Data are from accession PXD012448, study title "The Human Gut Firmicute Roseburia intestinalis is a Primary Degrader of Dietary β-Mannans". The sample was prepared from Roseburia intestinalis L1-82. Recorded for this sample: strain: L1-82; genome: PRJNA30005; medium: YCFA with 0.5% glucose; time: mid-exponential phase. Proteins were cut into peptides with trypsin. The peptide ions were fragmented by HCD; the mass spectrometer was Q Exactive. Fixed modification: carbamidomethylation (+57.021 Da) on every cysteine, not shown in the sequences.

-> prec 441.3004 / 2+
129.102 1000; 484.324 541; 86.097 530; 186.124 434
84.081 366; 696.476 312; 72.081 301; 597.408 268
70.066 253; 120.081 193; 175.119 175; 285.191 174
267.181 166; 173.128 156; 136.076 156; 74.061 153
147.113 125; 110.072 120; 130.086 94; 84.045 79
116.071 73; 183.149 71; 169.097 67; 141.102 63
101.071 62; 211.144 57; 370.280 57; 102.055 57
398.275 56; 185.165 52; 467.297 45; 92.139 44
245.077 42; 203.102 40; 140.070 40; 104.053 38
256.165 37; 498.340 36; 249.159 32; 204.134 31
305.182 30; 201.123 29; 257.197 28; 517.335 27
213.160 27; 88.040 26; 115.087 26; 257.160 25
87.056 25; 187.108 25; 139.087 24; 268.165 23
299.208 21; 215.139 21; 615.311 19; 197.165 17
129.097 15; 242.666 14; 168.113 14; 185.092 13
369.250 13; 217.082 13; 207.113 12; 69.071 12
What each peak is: 484.324 = y4, 86.097 = immonium L/I, 186.124 = b2, 84.081 = immonium K-17, 696.476 = y6, 72.081 = immonium V, 597.408 = y5, 70.066 = immonium P, 175.119 = y1, 285.191 = b3, 267.181 = b3-18, 183.149 = internal IP-28, 169.097 = b2-17, 211.144 = internal IP, 370.280 = a4, 398.275 = b4, 185.165 = internal VI-28, 467.297 = y4-17, 257.197 = a3, 213.160 = internal VI, 257.160 = y2-17, 268.165 = b3-17, 299.208 = y5^2+, 242.666 = y4^2+, 168.113 = b2-18
Interpretation: GKVIPLVR
How sure: 0.95
Mods: none | Molecular formula: C41H76N12O9 | Precursor mass error: +0.5 ppm | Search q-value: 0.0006 | Order not shown by the fragments: G1-K2, P5-V7